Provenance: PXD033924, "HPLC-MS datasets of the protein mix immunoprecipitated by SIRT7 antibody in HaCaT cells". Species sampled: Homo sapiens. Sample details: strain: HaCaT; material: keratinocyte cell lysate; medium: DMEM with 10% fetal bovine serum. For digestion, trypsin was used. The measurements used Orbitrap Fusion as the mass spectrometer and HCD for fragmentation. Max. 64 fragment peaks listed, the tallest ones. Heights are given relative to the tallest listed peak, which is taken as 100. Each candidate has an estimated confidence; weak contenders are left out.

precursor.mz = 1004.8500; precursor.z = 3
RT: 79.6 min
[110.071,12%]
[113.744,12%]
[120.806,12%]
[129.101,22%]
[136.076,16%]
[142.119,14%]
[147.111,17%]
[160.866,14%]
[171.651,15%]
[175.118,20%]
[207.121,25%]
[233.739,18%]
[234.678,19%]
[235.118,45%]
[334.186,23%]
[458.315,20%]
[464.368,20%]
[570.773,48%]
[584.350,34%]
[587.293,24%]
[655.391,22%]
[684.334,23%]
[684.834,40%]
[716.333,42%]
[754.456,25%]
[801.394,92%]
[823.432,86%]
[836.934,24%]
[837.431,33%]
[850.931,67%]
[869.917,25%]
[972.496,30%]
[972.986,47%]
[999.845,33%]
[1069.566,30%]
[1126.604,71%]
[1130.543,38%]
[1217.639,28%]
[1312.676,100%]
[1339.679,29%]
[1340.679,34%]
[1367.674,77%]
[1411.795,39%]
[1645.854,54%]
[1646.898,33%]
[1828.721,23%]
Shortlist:
- FRAPDEPQQAQVPHVWGWEVAGAPALR [good]
Mass error: +4.2 ppm
Explained intensity: 63%
Backbone bonds with an ion: 12 of 26
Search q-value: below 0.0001
From protein: Mitotic interactor and substrate of PLK1 (MISP, Q8IVT2)
Position in protein: 511-537
Precursor neutral mass: 3011.528 Da
Order not fixed by the main ion series: F1-D5, P7-A10, Q11-V12, P13-H14, W18-E19, G22-L26
Fragment matches: y1 +R 175.118 | y6 584.350 | y7 +A 655.391 | y8 +V 754.456 | y10 +WE 1069.566 | y11 +G 1126.604 | y12 +W 1312.676 | y15 +PHV 1645.854 | y15++ 823.432 | b5 587.293 | b6 +E 716.333 | b10++ 570.773 | b12 +QV 1367.674 | b12++ 684.334 | b14++ +PH 801.394 | b15++ +V 850.931 | b17++ +WG 972.496 | a12 1339.679 | internal PH 235.118 | internal VPH 334.186 | imm(H) 110.071 | a12 iso1 1340.679